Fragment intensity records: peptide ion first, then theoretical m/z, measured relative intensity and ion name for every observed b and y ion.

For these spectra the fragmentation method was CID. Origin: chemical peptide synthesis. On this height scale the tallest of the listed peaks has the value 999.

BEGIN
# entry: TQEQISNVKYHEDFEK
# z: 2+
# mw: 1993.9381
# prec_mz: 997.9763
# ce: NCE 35
m/z	RA	Annotation
359.156	80	b3
423.224	360	y3
487.215	180	b4
538.251	310	y4
548.259	20	y8^2+
600.299	210	b5
654.815	20	y10^2+
664.833	30	b11^2+
667.293	240	y5
687.331	60	b6
698.331	30	y11^2+
729.355	50	b12^2+
754.873	30	y12^2+
786.868	180	b13^2+
801.374	120	b7
804.352	649	y6
818.902	300	y13^2+
860.402	130	b14^2+
883.423	849	y14^2+
900.442	400	b8
924.924	999	b15^2+
947.453	50	y15^2+
967.416	939	y7
1028.537	40	b9
1095.510	829	y8
1191.600	390	b10
1194.579	270	y9
1308.622	290	y10
1328.659	260	b11
1395.654	959	y11
1457.702	310	b12
1508.738	240	y12
1572.729	509	b13
1636.797	40	y13
1719.797	80	b14
1765.839	70	y14
1848.840	10	b15
END

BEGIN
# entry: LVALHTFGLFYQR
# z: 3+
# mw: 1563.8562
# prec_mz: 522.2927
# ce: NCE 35
m/z	RA	Annotation
213.160	60	b2
303.178	20	y2
307.158	50	y4^2+
466.241	100	y3
476.784	70	b9^2+
550.319	50	b10^2+
584.799	20	y9^2+
613.309	100	y4
641.341	30	y10^2+
676.859	999	y11^2+
726.393	70	y5
783.415	30	y6
839.477	20	b8
952.561	40	b9
END

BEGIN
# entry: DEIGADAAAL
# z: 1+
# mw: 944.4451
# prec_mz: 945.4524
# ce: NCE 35
m/z	RA	Annotation
486.219	20	b5
588.299	20	y7
601.246	30	b6
672.284	90	b7
701.383	80	y8
743.321	490	b8
814.358	999	b9
830.425	10	y9
END